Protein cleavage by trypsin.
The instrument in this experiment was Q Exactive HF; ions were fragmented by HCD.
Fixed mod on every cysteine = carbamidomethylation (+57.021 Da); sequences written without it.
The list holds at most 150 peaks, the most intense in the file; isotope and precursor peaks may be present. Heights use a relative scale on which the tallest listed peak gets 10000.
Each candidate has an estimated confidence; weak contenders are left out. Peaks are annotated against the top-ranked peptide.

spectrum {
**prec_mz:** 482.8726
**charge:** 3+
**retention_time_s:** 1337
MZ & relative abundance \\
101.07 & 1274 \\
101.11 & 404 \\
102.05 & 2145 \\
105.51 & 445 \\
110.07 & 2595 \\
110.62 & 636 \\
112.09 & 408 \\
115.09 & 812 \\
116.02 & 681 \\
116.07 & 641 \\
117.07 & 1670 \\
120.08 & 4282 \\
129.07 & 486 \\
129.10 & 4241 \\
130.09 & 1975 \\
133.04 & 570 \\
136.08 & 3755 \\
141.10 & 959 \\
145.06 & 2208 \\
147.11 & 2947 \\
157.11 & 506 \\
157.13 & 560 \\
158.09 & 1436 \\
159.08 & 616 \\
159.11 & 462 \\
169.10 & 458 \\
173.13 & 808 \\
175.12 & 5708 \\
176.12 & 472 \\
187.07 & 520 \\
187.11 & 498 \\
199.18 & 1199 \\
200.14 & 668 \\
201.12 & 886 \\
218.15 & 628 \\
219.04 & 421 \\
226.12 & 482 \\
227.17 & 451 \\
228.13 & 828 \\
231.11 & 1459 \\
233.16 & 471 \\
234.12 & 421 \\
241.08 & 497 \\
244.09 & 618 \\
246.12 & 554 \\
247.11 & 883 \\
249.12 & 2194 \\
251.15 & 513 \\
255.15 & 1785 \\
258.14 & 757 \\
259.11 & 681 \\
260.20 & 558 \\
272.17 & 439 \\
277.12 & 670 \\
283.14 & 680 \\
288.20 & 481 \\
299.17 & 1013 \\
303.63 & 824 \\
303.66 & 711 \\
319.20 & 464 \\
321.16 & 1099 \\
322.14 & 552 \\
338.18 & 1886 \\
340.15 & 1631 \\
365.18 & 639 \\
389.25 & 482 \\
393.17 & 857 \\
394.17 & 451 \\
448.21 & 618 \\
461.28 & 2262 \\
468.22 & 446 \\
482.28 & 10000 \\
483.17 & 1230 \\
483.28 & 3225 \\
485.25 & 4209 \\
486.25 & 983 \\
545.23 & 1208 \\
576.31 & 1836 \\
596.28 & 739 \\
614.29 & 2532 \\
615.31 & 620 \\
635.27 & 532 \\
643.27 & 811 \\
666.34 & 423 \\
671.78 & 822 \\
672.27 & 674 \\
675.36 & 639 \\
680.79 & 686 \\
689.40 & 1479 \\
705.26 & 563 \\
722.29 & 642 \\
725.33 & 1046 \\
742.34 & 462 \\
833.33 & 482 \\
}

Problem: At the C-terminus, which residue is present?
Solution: Arginine, written R.

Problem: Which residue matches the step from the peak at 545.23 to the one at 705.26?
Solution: A residue mass of 160.03, that of cysteine (C) with carbamidomethylation, matches the observed gap of 160.03.

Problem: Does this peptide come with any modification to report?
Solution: None to report.

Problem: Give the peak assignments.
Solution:
y1 +R: 175.12
y2 +Y: 338.18
y3 +F: 485.25
y4 +E: 614.29
y5 +Q: 742.34
b2 +SG: 145.06
b5 +ERD: 545.23
b6 +C: 705.26
y1-H2O: 157.11
y1-NH3: 158.09
y2-NH3: 321.16
y3-NH3: 468.22
y4-H2O: 596.28
y5-NH3: 725.33
y10-NH3²⁺: 671.78
a2: 117.07
imm(Q): 101.07
imm(E): 102.05
imm(R-NH3): 112.09
imm(F): 120.08
imm(C(cam)): 133.04
imm(Y): 136.08
y1 iso1: 176.12
y3 iso1: 486.25
y10-NH3²⁺ iso1: 672.27

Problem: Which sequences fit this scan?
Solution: SGERDCQEFYR
Est. probability: 0.99

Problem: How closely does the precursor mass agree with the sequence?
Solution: Calculated m/z: 482.8737; error: -2.4 ppm.

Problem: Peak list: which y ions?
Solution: y1, y2, y3, y4 and y5.

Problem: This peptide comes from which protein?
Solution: Caspase recruitment domain-containing protein 19 (CARD19, Q96LW7, Homo sapiens), residues 72 to 82.

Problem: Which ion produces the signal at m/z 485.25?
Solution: What appears at m/z 485.25 is y3, namely the last 3 residues (FYR), charge 1+.